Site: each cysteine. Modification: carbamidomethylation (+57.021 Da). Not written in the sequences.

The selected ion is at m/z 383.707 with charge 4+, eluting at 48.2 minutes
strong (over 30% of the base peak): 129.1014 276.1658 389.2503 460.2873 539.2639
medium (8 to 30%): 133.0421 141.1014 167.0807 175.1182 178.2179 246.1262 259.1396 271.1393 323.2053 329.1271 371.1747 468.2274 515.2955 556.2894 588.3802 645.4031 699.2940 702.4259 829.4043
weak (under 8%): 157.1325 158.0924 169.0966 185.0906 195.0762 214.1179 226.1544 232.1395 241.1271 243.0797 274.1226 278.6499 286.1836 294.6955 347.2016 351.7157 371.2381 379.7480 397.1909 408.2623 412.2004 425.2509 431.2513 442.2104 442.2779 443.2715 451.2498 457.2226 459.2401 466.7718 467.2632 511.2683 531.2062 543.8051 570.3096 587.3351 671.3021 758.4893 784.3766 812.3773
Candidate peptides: {"EMKPACIK[GG]ALTR": "near certain"}
Modified residues: a diglycine remnant of ubiquitin on K8; Chemical formula: C64H114N20O19S2; Monoisotopic mass: 1530.8011 Da; Cleavages seen: 6 of 11; Taxon: Homo sapiens; Observed mass: 1530.799 Da; Stretches of unproven order: E1-C6
Fragment annotation:
460.29	y4
389.25	y3
276.17	y2
539.26	b5-H2O
141.10	int PA-CO
468.23	b4-H2O
175.12	y1
133.04	Imm-C(cam)
699.29	b6-H2O
702.43	y5
246.13	int CI-CO
329.13	int PAC
259.14	y2-NH3
371.17	b3-H2O
442.21	int PACI
442.28	y4-H2O
457.22	int KPAC
351.72	y5 2+
371.24	y3-H2O
812.38	b7-H2O
169.10	int PA
158.09	y1-NH3
243.08	b2-H2O
408.26	y6 2+
226.15	int KP
274.12	int CI

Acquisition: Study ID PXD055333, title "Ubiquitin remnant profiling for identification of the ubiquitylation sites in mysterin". Taxonomy: Homo sapiens. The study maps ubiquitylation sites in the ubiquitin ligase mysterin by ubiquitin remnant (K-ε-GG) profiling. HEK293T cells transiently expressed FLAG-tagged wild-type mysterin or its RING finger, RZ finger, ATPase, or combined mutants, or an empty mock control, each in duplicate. The sample: strain: HEK293T; material: cells; genotype: mysterin RING finger mutant (H4014N) overexpression; extract: K-ε-GG ubiquitin remnant peptide enrichment. Enzymatic digestion was performed using trypsin. The fragmentation method was HCD, and the measurements were made on Orbitrap Fusion Lumos.